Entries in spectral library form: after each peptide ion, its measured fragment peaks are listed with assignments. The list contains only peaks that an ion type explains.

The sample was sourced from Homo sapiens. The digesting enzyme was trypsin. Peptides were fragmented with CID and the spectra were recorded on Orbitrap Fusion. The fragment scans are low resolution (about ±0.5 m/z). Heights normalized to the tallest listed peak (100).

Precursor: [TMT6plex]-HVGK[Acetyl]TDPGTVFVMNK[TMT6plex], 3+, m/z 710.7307
376.33 12 y(1)
455.39 12 b(6)++
490.28 29 y(2)
491.34 5 y(2) M+1
573.84 26 b(9)-H2O++
582.99 17 b(9)++
602.48 11 y(9)-H2O++
611.34 27 y(9)++
621.27 46 y(3)
622.28 7 y(3) M+1
623.48 60 b(10)-H2O++
632.55 48 b(10)++
720.57 23 y(4)
755.60 100 b(12)++
821.08 42 b(13)++
867.64 34 y(5)
878.31 15 b(14)++
909.64 29 b(6)
910.79 4 b(6) M+1
966.63 5 y(6)
1221.87 3 y(9)
Confidence: 99%

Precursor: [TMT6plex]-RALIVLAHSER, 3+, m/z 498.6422
175.21 27 y(1)
300.07 8 y(5)++
356.79 13 y(6)++
406.25 14 y(7)++
448.32 69 b(6)++
463.00 11 y(8)++
483.90 100 b(7)++
492.74 76 prec-H2O+++
528.26 58 y(4)
552.34 27 b(8)++ or b(3)-H2O
570.46 8 b(3)
595.79 37 b(9)++
599.27 57 y(5)
600.33 8 y(5) M+1
660.41 100 b(10)++
683.43 19 b(4)
712.31 37 y(6)
782.55 14 b(5)
811.45 13 y(7)
895.56 11 b(6)
966.67 17 b(7)
Confidence: 99%